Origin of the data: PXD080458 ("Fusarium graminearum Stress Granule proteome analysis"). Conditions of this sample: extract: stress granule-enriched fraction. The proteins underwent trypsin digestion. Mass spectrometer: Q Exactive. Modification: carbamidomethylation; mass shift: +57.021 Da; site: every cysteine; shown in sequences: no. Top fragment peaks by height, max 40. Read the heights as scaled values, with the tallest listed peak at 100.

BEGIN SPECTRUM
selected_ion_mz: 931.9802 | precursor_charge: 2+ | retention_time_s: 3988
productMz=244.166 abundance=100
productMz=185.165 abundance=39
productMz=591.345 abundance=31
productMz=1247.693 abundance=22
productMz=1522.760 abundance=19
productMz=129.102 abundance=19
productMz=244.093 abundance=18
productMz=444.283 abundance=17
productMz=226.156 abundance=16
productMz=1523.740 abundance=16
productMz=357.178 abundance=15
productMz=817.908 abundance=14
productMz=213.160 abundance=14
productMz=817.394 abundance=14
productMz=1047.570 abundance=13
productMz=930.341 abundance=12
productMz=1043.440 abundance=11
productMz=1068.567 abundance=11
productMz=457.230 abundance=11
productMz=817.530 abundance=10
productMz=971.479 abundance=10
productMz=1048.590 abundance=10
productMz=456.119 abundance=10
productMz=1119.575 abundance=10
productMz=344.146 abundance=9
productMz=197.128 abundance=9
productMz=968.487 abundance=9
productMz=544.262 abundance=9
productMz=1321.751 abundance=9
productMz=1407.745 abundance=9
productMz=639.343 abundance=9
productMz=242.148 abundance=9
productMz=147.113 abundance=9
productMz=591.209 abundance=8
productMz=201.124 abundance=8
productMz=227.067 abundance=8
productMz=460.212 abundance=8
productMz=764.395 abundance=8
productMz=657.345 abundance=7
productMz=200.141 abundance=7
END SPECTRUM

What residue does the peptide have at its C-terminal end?
Lysine, i.e. K.

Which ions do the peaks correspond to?
147.113 is y1 +K | 244.166 is y2 +P | 444.283 is y4 +SI | 591.345 is y5 +F | 817.530 is y7 +LI | 1047.570 is y9 +DD | 1247.693 is y11 +SL | 1407.745 is y12 +C | 1522.760 is y13 +D | 213.160 is b2 +VL | 129.102 is y1-H2O | 226.156 is y2-H2O | 817.394 is y14-NH3++ | 185.165 is a2 | 201.124 is SL internal | 242.148 is LQ internal | 244.093 is QD internal | 344.146 is LDD internal | 357.178 is LQD internal | 457.230 is LDDL internal

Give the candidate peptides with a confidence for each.
#1 VLQDCSLDDLIFSIPK: 99%

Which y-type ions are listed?
y1, y2, y4, y5, y7, y9, y11, y12 and y13.